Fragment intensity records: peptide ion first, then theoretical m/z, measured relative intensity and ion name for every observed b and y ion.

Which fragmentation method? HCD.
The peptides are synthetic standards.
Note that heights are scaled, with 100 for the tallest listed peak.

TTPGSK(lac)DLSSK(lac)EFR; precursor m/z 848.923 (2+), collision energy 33
175.12  9 y1+; 203.10  6 b2+; 322.19  12 y2+
451.23  5 y3+; 627.32  2 y9++; 651.35  4 y4+
670.84  1 y10++; 738.38  13 y5+; 747.88  100 y12++
798.40  2 y13++; 825.41  32 y6+; 938.49  26 y7+
1053.52  33 y8+; 1253.64  11 y9+; 1340.67  14 y10+
1397.69  21 y11+; 1494.74  19 y12+

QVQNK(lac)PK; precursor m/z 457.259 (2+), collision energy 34
147.11  15 y1+; 228.13  7 b2+; 244.17  5 y2+
356.19  2 b3+; 444.28  100 y3+; 558.32  26 y4+
686.38  4 y5+

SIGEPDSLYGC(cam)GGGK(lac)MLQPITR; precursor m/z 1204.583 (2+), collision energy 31
175.12  30 y1+; 201.12  23 b2+; 258.14  9 b3+
276.17  13 y2+; 389.25  4 y3+; 486.30  100 y4+
599.27  5 b6+; 614.36  22 y5+; 723.86  4 y13++
727.45  13 y6+; 799.38  10 b8+; 858.49  15 y7+
962.45  15 b9+; 962.97  2 y17++; 1058.60  6 y8+
1076.01  2 y19++; 1115.62  7 y9+; 1161.07  1 y21++
1172.65  17 y10+; 1229.67  24 y11+; 1236.52  4 b12+
1446.72  9 y13+; 1794.80  4 b17+

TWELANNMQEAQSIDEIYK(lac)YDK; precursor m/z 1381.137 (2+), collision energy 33
262.14  34 y2+; 288.13  49 b2+; 417.18  56 b3+
425.20  32 y3+; 625.32  100 y4+; 788.38  62 y5+
1345.65  52 y10+; 1544.75  39 y12+

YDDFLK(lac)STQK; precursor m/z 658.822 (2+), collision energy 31
147.11  24 y1+; 275.17  16 y2+; 279.10  51 b2+
376.22  24 y3+; 388.73  1 y6++; 394.12  75 b3+
427.70  1 b6++; 463.25  60 y4+; 521.74  1 b8++
541.19  8 b4+; 585.77  1 b9++; 654.28  4 b5+
663.37  100 y5+; 776.45  59 y6+; 854.39  1 b6+
923.52  26 y7+; 941.43  2 b7+; 1038.55  57 y8+
1153.57  27 y9+

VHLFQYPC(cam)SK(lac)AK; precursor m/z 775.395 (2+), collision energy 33
147.11  9 y1+; 237.13  100 b2+; 350.22  58 b3+
418.27  7 y3+; 497.29  9 b4+; 505.30  10 y4+
625.35  8 b5+; 788.41  9 b6+